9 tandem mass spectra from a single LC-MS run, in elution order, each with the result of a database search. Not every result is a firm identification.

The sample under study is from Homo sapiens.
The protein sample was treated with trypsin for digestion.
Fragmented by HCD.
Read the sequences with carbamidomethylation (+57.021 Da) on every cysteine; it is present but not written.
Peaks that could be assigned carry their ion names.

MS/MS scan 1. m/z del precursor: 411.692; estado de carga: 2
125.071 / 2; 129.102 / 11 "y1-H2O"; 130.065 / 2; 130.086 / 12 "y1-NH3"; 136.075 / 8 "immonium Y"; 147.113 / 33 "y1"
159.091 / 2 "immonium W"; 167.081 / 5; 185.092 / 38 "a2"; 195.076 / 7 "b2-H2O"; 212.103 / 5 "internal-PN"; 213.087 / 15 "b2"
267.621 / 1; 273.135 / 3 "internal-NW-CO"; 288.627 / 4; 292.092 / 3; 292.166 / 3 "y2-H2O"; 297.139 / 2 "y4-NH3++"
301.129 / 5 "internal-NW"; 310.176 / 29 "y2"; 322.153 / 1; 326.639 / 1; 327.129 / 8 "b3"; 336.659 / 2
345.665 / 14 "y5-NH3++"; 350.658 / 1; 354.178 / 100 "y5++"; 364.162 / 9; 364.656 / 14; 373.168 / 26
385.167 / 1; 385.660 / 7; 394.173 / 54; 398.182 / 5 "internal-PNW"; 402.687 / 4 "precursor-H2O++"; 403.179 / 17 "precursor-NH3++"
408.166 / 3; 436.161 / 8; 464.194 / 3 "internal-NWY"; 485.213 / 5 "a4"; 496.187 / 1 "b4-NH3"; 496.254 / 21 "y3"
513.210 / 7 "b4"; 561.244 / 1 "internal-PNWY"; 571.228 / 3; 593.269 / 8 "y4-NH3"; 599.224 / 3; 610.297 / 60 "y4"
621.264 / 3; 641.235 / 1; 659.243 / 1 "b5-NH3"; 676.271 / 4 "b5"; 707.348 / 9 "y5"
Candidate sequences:
* DPNWYK, 98%
Theoretical neutral mass: 821.3708 Da | Matched intensity: 74%

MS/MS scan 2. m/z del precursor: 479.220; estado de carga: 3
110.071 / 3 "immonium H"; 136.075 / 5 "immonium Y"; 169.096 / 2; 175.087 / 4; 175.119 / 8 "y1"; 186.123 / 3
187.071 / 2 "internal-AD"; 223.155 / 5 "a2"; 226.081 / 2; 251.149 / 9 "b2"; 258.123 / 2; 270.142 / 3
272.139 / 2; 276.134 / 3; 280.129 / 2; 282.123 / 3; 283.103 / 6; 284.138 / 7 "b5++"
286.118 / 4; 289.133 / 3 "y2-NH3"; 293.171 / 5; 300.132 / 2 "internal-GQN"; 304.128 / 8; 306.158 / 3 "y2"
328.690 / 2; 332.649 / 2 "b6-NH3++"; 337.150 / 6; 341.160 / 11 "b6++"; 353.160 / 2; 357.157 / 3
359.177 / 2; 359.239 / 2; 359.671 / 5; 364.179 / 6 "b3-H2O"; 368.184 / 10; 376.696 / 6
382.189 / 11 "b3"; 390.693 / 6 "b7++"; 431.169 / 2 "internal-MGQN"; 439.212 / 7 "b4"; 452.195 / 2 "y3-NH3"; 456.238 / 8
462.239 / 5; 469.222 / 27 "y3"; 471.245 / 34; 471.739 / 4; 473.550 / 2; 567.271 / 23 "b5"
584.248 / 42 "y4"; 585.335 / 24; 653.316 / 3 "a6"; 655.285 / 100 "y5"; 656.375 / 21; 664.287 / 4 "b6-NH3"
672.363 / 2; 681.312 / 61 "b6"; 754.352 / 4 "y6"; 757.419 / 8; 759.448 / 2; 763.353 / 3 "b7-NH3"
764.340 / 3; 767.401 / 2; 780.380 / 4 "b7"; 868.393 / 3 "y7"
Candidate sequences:
* HIMGQNVADYMR with an M+1 precursor, 90%
Theoretical neutral mass: 1433.6544 Da | Matched intensity: 65%

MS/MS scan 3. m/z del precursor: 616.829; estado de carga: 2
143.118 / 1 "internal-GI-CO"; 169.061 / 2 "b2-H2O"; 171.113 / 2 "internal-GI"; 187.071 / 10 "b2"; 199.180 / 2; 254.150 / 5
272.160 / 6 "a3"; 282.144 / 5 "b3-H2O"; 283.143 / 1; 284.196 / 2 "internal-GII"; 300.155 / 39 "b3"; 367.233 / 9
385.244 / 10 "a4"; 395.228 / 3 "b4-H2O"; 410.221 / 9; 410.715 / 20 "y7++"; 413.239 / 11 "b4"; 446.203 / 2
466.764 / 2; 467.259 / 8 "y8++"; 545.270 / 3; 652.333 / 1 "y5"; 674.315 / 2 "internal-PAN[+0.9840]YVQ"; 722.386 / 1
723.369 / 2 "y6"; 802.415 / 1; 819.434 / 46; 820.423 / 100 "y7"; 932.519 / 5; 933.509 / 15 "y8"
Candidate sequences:
* EGIIPAN[+0.9840]YVQK, 55%
* EGIIPANYVQ[+0.9840]K, 45%
The fragments leave the site open.

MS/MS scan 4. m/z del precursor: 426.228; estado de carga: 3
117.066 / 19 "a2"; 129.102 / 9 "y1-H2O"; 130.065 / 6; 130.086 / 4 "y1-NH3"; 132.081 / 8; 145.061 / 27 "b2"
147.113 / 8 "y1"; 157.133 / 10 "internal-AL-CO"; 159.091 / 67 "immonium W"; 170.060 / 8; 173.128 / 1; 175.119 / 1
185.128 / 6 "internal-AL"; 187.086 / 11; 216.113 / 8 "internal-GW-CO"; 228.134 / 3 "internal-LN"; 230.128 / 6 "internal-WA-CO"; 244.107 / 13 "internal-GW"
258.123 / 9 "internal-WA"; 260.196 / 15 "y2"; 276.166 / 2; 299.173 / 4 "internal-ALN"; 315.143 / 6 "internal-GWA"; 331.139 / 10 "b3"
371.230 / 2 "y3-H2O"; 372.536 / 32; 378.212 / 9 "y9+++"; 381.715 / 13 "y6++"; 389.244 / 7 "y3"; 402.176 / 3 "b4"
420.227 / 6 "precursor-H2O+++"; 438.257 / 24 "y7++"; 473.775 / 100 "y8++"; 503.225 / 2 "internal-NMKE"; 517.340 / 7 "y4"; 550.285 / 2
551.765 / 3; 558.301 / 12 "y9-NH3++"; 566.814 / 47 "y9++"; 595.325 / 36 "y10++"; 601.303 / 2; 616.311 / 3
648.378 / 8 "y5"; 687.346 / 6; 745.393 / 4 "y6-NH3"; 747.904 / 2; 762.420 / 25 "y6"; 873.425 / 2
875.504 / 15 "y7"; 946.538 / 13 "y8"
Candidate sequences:
* SGWALNMKELK, 99%
Theoretical neutral mass: 1275.6645 Da | Matched intensity: 86%

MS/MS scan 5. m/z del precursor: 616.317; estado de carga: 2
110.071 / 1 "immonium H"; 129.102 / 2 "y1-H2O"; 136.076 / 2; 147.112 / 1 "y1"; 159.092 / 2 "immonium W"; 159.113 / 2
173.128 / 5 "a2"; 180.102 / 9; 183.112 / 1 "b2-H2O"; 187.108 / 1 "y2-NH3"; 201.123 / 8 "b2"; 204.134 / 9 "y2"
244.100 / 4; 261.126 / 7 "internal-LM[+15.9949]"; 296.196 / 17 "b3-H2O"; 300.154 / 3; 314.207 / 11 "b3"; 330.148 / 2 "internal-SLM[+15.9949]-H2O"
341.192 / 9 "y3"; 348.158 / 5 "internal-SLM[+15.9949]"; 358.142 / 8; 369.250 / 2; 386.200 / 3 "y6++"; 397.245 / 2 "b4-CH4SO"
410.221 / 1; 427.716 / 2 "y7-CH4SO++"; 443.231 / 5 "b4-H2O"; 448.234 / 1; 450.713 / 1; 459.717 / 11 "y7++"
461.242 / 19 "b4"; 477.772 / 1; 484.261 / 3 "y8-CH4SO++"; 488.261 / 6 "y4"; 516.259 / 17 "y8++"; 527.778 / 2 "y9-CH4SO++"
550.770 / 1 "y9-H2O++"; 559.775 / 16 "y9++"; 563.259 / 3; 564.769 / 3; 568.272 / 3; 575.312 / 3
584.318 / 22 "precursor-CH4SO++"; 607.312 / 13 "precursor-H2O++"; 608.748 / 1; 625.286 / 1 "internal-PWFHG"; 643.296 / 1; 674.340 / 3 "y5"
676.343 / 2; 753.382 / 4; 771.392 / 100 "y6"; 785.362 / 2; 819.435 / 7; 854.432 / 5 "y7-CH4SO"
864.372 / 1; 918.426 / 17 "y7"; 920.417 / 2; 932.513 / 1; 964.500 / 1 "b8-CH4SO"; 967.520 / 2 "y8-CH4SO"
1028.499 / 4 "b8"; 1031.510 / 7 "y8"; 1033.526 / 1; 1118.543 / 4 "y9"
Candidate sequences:
* LSLM[+15.9949]PWFHGK, 99%
Theoretical neutral mass: 1230.6220 Da | Matched intensity: 83%

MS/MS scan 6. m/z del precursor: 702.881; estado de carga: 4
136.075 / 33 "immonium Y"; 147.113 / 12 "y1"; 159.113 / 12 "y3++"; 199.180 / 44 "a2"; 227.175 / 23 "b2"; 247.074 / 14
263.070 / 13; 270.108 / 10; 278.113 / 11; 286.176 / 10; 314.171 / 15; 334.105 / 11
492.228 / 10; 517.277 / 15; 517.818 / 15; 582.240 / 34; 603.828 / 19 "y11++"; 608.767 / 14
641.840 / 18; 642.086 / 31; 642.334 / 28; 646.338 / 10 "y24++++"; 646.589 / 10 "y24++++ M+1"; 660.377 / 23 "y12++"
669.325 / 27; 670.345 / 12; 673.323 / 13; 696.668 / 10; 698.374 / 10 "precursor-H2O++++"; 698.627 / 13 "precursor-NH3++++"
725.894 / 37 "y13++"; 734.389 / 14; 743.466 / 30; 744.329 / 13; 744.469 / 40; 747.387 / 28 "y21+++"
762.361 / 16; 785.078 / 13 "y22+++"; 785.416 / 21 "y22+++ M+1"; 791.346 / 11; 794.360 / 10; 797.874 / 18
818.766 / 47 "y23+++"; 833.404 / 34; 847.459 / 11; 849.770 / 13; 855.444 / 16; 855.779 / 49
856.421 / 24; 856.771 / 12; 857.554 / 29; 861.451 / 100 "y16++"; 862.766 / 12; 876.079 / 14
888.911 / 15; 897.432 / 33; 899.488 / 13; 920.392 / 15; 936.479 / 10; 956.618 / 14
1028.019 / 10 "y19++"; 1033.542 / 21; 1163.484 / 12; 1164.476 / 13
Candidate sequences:
* LLQTIGKGEFGDVMLGDYRGNKVAVK, 90%
Theoretical neutral mass: 2807.5004 Da | Matched intensity: 36%

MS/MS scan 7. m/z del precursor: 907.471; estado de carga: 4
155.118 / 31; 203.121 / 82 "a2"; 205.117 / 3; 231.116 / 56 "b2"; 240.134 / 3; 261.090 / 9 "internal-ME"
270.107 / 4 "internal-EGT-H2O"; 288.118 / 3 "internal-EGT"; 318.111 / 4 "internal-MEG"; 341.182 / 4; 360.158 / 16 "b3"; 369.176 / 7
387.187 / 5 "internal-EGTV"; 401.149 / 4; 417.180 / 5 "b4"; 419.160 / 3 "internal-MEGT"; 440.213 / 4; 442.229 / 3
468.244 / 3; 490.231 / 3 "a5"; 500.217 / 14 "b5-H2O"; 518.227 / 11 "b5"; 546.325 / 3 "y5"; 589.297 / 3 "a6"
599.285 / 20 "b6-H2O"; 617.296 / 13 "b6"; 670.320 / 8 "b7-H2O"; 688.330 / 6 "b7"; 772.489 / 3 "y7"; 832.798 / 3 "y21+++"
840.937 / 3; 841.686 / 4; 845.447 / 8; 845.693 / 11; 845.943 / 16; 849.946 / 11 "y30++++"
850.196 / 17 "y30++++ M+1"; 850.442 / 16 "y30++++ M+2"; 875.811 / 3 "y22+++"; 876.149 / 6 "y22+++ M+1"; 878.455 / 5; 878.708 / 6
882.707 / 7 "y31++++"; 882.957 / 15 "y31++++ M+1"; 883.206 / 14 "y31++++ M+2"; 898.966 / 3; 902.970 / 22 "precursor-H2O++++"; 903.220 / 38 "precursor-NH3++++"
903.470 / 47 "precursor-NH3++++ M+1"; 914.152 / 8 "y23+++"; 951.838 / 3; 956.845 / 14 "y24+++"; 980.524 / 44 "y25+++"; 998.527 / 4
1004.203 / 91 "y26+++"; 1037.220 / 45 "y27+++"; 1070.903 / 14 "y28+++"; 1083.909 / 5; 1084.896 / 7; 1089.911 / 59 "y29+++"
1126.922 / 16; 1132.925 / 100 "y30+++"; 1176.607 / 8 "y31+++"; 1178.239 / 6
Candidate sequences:
* VMEGTVAAQDEFYRSGWALNMKELKLLQTIGK, 90%
Theoretical neutral mass: 3625.8637 Da | Matched intensity: 84%

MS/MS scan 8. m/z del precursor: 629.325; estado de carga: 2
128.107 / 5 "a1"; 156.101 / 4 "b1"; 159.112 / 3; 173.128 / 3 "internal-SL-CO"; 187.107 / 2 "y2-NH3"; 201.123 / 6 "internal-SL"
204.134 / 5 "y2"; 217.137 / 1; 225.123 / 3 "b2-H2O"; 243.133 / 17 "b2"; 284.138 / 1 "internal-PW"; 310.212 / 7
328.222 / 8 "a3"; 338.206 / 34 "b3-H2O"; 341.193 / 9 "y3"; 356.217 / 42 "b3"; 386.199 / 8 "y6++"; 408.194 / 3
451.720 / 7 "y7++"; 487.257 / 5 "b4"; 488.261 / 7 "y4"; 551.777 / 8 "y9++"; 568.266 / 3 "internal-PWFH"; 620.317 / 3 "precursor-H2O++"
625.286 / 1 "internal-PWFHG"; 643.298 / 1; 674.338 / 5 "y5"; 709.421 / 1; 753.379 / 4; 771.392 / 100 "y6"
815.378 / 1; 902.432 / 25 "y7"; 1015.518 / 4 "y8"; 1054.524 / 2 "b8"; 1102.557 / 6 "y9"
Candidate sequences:
* [+42.0106]-LSLMPWFHGK, 99%
Theoretical neutral mass: 1256.6376 Da | Matched intensity: 94%

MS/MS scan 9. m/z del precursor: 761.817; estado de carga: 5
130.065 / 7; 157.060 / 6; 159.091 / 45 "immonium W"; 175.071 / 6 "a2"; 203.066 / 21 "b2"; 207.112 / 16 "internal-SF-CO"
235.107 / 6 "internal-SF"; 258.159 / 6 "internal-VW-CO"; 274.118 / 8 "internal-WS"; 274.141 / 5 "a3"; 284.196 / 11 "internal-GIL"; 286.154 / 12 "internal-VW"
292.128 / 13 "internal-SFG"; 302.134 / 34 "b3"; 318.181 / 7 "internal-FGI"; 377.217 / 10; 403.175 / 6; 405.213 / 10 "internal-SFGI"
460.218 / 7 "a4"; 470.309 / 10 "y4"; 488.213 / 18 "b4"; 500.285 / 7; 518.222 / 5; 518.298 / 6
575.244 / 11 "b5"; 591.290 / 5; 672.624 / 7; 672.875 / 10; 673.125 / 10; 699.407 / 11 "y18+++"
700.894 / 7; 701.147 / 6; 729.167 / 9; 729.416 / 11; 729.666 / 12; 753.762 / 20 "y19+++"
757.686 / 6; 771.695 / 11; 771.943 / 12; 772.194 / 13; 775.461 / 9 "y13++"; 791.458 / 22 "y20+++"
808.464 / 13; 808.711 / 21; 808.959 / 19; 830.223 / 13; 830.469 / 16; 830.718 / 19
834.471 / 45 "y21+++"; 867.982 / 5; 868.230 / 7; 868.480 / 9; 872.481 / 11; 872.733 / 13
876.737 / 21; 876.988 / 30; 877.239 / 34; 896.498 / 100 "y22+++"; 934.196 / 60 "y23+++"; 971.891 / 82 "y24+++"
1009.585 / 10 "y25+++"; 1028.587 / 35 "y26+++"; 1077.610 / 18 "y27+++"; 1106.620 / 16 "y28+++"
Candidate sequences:
* SDVWSFGILLWEIYSFGRVPYPRIPLKDVVPR, 90%
Theoretical neutral mass: 3804.0556 Da | Matched intensity: 63%